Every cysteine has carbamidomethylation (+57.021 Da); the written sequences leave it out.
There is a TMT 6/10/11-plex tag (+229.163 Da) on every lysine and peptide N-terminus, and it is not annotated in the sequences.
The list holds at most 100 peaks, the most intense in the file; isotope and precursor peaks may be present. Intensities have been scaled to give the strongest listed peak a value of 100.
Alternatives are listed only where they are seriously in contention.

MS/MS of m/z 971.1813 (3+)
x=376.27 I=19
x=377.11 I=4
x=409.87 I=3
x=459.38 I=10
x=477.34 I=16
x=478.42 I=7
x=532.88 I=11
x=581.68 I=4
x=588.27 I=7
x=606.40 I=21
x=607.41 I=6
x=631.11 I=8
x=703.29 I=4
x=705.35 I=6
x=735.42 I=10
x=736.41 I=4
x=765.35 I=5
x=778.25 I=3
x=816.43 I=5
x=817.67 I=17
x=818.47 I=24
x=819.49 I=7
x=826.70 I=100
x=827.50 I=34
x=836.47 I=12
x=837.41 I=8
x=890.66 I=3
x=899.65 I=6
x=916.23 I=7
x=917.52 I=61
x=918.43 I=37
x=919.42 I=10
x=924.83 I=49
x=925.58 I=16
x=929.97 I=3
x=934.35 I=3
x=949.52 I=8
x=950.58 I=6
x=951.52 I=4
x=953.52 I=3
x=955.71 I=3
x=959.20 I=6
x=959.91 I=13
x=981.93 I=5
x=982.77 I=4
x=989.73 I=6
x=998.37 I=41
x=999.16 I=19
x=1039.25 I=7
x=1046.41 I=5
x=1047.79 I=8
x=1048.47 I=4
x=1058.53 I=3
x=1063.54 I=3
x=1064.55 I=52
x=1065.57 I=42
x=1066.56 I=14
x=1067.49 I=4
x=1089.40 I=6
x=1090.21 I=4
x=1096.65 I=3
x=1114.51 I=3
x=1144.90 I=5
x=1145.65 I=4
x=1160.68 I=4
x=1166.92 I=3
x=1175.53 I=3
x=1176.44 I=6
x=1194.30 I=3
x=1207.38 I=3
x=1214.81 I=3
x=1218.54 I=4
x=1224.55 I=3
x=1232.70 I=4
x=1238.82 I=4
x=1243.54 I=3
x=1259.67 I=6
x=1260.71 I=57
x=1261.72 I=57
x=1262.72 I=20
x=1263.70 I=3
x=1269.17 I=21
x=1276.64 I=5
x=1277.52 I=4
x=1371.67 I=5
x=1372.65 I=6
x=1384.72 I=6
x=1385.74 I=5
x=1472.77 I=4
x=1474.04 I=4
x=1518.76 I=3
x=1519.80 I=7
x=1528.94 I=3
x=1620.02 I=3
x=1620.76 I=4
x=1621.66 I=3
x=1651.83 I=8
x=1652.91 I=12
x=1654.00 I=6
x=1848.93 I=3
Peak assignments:
y1 +K: 376.27
y2 +T: 477.34
y3 +E: 606.40
y4 +E: 735.42
y5 +T: 836.47
y6 +L: 949.52
y7 +F: 1096.65
y9 +CQ: 1384.72
y12 +PGI: 1651.83
y12^2: 826.70
y14^2 +PV: 924.83
y15^2 +F: 998.37
y16^2 +V: 1047.79
b4: 705.35
b5 +I: 818.47
b6 +V: 917.52
b7 +F: 1064.55
b7^2: 532.88
b9 +PV: 1260.71
y12-18^2: 817.67
b20-18^2: 1259.67
y2-18 or b6^2: 459.38
y1+i: 377.11
y2+i: 478.42
y3+i: 607.41
y4+i: 736.41
y5+i: 837.41
b6+i: 918.43
y6+i: 950.58
b7+i: 1065.57
y9+i: 1385.74
Proposed peptide: SMEQIVFPVPGICQFLTEETK 99%
Modified residues: only the fixed ones | Theoretical neutral mass: 2910.5277 Da | Explained intensity: 58% | Bonds covered: 13 of 20 | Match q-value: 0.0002 | Organism: Homo sapiens | Stretches of unproven order: S1-Q4, P8-V9, P10-I12, C13-Q14

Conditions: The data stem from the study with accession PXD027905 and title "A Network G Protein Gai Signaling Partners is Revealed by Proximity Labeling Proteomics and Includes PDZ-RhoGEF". Taxonomy: Homo sapiens. Digestion protease: trypsin. Mass spectrometer Orbitrap Fusion, fragmentation CID. Expect fragment mass errors of up to 0.5 m/z.